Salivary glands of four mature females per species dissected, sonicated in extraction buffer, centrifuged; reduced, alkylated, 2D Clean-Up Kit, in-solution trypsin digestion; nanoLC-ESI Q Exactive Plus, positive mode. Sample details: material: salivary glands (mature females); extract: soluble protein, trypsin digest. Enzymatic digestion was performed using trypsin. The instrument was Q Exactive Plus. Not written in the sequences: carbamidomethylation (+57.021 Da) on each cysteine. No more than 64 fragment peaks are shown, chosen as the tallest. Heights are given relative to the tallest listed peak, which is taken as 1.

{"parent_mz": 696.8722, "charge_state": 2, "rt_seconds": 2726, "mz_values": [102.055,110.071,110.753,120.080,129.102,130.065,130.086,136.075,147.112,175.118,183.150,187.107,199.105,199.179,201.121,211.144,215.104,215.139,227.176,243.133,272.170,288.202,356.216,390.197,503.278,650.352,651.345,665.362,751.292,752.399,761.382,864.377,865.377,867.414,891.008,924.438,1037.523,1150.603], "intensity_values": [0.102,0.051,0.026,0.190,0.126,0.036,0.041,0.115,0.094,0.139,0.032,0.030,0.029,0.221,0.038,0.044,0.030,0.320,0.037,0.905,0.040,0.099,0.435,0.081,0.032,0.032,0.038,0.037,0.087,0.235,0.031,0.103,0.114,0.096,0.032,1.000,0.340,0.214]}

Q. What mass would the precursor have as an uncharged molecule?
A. Neutral mass: 1391.730 Da; formula: (m/z − 1.00728) × 2.

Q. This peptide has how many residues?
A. It contains 12 residues.

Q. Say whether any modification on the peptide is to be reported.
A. No, none.

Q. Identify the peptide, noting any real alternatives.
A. LELIGDSFTELR, 99%

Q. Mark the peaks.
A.
y1 +R	175.118
y2 +L	288.202
y5 +FTE	665.362
y6 +S	752.399
y7 +D	867.414
y8 +G	924.438
y9 +I	1037.523
y10 +L	1150.603
b2 +LE	243.133
b3 +L	356.216
a2	215.139
internal-LI-CO	199.179
internal-LI	227.176
immonium E	102.055
immonium F	120.080

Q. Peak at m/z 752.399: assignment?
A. The ion y6 accounts for m/z 752.399: the last 6 residues (SFTELR), charge 1+.